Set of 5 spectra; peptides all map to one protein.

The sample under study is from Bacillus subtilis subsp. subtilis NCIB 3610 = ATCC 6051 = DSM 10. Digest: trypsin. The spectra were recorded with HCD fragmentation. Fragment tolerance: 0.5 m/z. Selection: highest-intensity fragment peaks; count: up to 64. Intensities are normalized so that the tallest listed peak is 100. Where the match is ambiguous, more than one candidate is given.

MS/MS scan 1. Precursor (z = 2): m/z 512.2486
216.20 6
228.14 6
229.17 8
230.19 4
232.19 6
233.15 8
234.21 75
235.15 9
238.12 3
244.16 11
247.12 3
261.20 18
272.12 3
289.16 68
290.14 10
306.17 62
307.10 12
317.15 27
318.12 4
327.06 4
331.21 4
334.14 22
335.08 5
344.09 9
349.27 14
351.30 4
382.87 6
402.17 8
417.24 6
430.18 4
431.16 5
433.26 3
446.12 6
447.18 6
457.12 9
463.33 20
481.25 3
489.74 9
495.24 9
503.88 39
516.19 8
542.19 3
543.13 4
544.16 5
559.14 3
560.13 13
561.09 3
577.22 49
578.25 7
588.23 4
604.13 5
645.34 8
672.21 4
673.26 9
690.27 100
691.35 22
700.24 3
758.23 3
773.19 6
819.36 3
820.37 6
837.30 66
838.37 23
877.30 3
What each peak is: 234.21 is y(2) +SK; 349.27 is y(3) +D; 463.33 is y(4) +N; 577.22 is y(5) +N; 289.16 is y(5)^2; 690.27 is y(6) +I; 837.30 is y(7) +F; 334.14 is b(2) +WF; 877.30 is b(7); 216.20 is y(2)-18; 331.21 is y(3)-18; 559.14 is y(5)-18; 560.13 is y(5)-17; 673.26 is y(6)-17; 819.36 is y(7)-18; 820.37 is y(7)-17; 544.16 is b(4)-17; 306.17 is a(2); 578.25 is y(5) isotope; 691.35 is y(6) isotope; 838.37 is y(7) isotope
Proposed sequence: WFINNDSK - almost certain, 99%

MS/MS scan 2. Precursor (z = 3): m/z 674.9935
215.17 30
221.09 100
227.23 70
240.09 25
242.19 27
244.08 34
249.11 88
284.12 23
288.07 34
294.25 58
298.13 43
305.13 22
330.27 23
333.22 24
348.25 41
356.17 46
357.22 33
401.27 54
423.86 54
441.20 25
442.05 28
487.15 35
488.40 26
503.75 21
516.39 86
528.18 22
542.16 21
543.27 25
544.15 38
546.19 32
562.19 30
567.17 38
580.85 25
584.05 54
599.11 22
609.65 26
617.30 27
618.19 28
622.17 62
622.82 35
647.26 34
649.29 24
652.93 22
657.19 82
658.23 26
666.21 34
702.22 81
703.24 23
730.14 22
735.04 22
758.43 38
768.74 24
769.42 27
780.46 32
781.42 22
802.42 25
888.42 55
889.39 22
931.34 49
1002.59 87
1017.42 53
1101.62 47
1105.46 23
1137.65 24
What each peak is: 401.27 is y(3) +IIR; 516.39 is y(4) +D; 702.22 is y(5) +W; 888.42 is y(6) +W; 1017.42 is y(7) +E; 622.17 is y(9)^2 +PE; 768.74 is y(12)^2 +PPV; 487.15 is b(4); 584.05 is b(5) +P; 780.46 is b(7) +PV; 503.75 is b(9)^2 +PE; 288.07 is y(2) or a(2); 703.24 is y(5) isotope; 889.39 is y(6) isotope
Proposed sequence: EWGNPPVPEEWWDIIR - almost certain, 99%

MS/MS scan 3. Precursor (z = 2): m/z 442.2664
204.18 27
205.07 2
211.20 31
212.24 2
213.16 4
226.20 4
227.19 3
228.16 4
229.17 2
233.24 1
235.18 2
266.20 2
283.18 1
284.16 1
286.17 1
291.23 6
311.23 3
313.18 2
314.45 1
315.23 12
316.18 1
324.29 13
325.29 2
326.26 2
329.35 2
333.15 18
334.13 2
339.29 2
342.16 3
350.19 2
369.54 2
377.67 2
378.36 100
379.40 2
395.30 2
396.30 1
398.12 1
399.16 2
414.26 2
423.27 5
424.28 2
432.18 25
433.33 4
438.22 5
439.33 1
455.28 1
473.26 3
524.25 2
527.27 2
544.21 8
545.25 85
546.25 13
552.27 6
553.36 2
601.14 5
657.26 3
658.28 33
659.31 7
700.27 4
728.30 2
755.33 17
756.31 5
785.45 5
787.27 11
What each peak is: 204.18 is y(2) +GK; 333.15 is y(3) +E; 432.18 is y(4) +V; 545.25 is y(5) +I; 658.28 is y(6) +I; 755.33 is y(7) +P; 378.36 is y(7)^2; 226.20 is b(3) +GAP; 315.23 is y(3)-18; 311.23 is a(4); 546.25 is y(5) isotope; 659.31 is y(6) isotope; 756.31 is y(7) isotope
Proposed sequence: GAPIIVEGK - almost certain, 99%

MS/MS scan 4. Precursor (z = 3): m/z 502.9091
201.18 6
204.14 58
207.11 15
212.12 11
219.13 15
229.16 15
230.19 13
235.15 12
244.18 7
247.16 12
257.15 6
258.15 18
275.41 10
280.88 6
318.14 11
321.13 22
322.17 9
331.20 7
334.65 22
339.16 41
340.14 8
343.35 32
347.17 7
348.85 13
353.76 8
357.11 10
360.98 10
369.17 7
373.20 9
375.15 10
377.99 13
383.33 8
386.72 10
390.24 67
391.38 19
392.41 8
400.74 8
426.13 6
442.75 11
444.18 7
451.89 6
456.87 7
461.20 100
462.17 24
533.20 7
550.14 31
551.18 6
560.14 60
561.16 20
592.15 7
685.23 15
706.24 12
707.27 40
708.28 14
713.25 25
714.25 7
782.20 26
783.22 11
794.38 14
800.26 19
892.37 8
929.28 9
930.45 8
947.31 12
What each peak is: 204.14 is y(2) +GK; 390.24 is y(3) +W; 461.20 is y(4) +A; 560.14 is y(5) +V; 707.27 is y(6) +F; 794.38 is y(7) +S; 339.16 is b(3) +SNH; 550.14 is b(5) +PN; 713.25 is b(6) +Y; 357.11 is b(6)^2; 800.26 is b(7) +S; 400.74 is b(7)^2; 947.31 is b(8) +F; 444.18 is y(4)-17; 321.13 is b(3)-18; 533.20 is b(5)-17; 391.38 is y(3) isotope; 462.17 is y(4) isotope; 551.18 is b(5) isotope; 561.16 is y(5) isotope; 708.28 is y(6) isotope; 714.25 is b(6) isotope
Proposed sequence: SNHPNYSFVAWGK - almost certain, 99%

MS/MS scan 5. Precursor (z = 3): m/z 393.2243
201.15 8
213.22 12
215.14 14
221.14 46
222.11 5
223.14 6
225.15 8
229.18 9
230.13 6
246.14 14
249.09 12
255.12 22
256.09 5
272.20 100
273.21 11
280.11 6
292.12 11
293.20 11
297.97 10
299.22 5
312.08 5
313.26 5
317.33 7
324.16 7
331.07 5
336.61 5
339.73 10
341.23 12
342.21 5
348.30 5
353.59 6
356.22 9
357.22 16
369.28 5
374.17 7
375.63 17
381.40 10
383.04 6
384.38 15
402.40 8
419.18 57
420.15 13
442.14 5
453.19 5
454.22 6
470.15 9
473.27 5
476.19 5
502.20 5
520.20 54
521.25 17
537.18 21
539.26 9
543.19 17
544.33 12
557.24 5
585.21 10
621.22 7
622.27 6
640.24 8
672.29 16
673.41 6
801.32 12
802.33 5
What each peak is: 272.20 is y(2) +PR; 419.18 is y(3) +F; 520.20 is y(4) +T; 621.22 is y(5) +T; 341.23 is b(3) +KIV; 470.15 is b(4) +E; 557.24 is b(5) +S; 255.12 is y(2)-17; 225.15 is b(2)-17; 324.16 is b(3)-17; 453.19 is b(4)-17; 539.26 is b(5)-18; 313.26 is a(3); 420.15 is y(3) isotope; 521.25 is y(4) isotope
Proposed sequence: KIVESTTFPR - almost certain, 99%

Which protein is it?
SPbeta prophage-derived aminoglycoside N(3')-acetyltransferase-like protein YokD (yokD, O32003).

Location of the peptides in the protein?
KIVESTTFPR (3-12), EWGNPPVPEEWWDIIR (79-94), SNHPNYSFVAWGK (127-139), GAPIIVEGK (199-207), WFINNDSK (261-268).

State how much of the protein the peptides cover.
Coverage = 56/272 residues = 21%.